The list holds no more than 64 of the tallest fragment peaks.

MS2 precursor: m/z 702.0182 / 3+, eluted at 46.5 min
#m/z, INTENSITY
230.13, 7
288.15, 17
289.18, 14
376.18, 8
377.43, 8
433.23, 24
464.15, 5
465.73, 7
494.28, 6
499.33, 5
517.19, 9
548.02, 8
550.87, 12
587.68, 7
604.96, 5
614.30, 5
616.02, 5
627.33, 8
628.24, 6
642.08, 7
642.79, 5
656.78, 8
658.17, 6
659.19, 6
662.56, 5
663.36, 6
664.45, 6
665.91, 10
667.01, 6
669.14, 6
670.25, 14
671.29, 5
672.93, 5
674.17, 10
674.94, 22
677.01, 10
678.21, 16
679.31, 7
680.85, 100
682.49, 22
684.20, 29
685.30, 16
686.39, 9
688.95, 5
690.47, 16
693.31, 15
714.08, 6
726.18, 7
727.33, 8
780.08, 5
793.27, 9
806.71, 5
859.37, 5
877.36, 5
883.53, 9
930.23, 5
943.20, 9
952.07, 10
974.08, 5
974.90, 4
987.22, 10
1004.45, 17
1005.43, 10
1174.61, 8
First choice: [TMT6plex]-GVIQVYDLGHDGQGM[Oxidation]NR
Reliability: 99%
Mods: a TMT 6/10/11-plex tag on the N-terminus and oxidation on M15; Bond coverage: 7 of 16; Measured neutral mass: 2103.033 Da; Order taken from the database: G1-I3, V5-D7, G12-R17
Ion assignments: 678.21 -> y6+ | 793.27 -> y7+ | 930.23 -> y8+ | 465.73 -> y8++ | 987.22 -> y9+ | 494.28 -> y9++ | 550.87 -> y10++ | 499.33 -> b3+ | 627.33 -> b4+ | 1004.45 -> b7+ | 1174.61 -> b9+ | 587.68 -> b9++ | 656.78 -> b10++ | 680.85 -> y12-H2O++ | 679.31 -> y6+ isotope | 1005.43 -> b7+ isotope

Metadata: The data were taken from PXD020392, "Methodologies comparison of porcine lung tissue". The sample was obtained from Sus scrofa domesticus. Experimental condition: material: lung tissue; tmt mix: control and hydrogen sulfide inhalation lung samples; fraction: fraction 4. The digestion used trypsin. MS instrument: Orbitrap Fusion Lumos | fragmentation: CID. Expect fragment mass errors of up to 0.5 m/z.